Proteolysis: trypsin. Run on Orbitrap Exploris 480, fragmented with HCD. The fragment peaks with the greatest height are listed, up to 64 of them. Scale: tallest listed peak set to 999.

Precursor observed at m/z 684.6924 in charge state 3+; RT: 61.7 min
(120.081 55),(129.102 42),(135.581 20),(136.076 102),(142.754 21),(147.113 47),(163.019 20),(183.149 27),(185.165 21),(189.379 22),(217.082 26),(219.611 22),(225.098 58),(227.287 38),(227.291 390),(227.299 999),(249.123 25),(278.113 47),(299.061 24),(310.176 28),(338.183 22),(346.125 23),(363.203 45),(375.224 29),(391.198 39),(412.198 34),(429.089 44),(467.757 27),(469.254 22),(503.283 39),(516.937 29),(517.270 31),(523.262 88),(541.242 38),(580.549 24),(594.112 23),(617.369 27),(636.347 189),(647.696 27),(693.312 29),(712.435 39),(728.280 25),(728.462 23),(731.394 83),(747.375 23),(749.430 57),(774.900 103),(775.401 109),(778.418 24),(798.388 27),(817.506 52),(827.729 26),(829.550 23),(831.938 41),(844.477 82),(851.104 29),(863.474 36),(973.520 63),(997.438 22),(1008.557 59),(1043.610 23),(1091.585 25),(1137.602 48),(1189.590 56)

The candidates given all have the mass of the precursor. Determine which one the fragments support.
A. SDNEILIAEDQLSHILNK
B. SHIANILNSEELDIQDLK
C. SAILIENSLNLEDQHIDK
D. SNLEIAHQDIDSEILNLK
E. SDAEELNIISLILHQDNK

Candidate B, SHIANILNSEELDIQDLK.

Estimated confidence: 99%
Peaks accounted for:
129.102,y1-H2O
147.113,y1
225.098,b2
338.183,b3
346.125,internal SEE
375.224,y3
503.283,y4
523.262,b5
636.347,b6
731.394,y6
749.430,b7
775.401,b14 2+
844.477,y7
863.474,b8
973.520,y8
1189.590,y10